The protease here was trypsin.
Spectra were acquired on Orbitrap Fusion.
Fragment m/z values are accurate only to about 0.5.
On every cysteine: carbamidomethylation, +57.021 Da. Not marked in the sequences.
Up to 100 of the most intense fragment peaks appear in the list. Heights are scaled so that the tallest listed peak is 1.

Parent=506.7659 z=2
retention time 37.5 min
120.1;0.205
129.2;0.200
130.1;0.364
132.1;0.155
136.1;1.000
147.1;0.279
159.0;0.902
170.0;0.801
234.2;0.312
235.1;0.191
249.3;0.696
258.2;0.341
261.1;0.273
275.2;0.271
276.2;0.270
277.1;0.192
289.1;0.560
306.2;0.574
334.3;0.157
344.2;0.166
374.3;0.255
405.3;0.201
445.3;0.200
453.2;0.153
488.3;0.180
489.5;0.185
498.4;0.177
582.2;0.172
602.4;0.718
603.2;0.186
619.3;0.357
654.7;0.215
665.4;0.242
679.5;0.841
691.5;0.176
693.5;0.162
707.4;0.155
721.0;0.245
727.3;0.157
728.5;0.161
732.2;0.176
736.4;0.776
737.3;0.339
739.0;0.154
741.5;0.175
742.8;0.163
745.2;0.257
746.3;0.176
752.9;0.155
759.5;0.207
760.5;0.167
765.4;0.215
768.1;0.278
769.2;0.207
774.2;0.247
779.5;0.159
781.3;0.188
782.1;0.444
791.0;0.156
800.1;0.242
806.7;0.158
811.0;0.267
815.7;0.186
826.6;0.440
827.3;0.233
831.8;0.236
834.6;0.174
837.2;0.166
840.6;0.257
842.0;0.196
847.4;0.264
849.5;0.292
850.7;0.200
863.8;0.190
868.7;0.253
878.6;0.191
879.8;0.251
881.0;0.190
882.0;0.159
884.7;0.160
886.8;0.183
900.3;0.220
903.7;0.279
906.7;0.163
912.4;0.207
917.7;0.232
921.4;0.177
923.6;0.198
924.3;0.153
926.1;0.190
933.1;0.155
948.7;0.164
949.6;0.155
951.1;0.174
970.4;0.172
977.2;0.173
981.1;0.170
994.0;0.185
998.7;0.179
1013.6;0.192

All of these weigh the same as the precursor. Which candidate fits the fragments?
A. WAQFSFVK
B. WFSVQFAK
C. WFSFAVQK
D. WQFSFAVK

Answer: C, WFSFAVQK. Matched b and y fragment ions: 3 for A, 4 for B, 7 for C and 3 for D.

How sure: very strong, 99%
Fragment annotation: imm F (120.1); y(1)-18 (129.2); y(1) (147.1); y(2) (275.2); a(2) (306.2); b(2) (334.3); y(3) (374.3); y(4) (445.3); y(6) (679.5); y(7) (826.6); b(7)-17 (849.5); b(7)-17 13C (850.7)